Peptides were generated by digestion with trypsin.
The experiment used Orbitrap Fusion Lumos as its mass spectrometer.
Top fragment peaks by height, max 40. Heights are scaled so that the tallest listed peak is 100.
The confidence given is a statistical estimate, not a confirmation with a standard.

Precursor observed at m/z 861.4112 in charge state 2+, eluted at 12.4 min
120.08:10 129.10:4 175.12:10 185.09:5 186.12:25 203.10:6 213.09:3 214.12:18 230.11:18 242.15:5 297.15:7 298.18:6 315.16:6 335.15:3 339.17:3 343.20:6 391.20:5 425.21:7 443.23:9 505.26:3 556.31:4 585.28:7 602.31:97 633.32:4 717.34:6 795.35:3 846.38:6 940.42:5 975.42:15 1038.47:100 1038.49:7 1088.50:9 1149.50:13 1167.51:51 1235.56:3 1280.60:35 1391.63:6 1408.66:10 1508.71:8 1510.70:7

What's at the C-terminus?
R = arginine.

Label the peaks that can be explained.
175.12: y1 +R
391.20: y3 +TD
633.32: y5 +LE
940.42: y7 +FC(+57.02)
1508.71: y12
214.12: b2 +NV
315.16: b3 +T
443.23: b4 +Q
556.31: b5 +I
1149.50: y9-NH3
297.15: b3-H2O
425.21: b4-H2O
186.12: a2
343.20: int. TQI
120.08: imm F

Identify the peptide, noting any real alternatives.
NVTQIEPFC(+57.02)LETDR
Certainty: 99%